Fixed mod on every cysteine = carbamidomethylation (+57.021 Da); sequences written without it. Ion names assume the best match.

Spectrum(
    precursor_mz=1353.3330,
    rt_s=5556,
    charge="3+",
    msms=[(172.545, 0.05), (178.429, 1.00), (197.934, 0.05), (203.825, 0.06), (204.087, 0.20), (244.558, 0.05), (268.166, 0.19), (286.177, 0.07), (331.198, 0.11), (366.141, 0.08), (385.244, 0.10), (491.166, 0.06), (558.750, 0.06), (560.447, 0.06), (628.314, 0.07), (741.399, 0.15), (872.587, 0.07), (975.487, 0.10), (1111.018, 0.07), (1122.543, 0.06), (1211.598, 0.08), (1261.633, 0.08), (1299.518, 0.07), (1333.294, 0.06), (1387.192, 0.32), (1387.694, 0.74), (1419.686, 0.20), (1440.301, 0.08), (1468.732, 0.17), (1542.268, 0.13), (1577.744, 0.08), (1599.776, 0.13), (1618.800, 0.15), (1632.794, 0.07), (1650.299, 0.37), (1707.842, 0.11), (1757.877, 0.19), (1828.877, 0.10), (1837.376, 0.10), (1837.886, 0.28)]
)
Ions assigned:
y26(2+)+i 1387.69
y30(2+) 1650.30
y26(2+) 1387.19
y33(2+)+i 1837.89
y13 1419.69
b3-H2O 268.17
b27(2+) 1468.73
b7-H2O 741.40
y29(2+) 1599.78
y28(2+) 1542.27
y3 331.20
y33(2+) 1837.38
b4 385.24
b9 975.49
y33-NH3(2+) 1828.88
y15 1577.74
y20(2+) 1111.02
b3 286.18
b6-H2O 628.31
b10 1122.54
Peptide matches:
#1 ATLVCTITDFYPGVVTVDWKVDGTPVTQGM(ox)ETTQPSK	0.90
Modifications: oxidation on M30; Elemental formula: C179H281N43O60S2; Monoisotopic mass: 4056.9700 Da; Mass error: +1.8 ppm; Explained intensity: 57%; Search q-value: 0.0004

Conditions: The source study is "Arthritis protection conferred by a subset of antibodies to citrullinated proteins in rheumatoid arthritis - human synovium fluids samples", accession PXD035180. Material from Homo sapiens was analysed. Experimental condition: material: synovial fluid, immunoprecipitated; clinical group: rheumatoid arthritis. Enzyme: trypsin. Acquired on Orbitrap Fusion Lumos with HCD.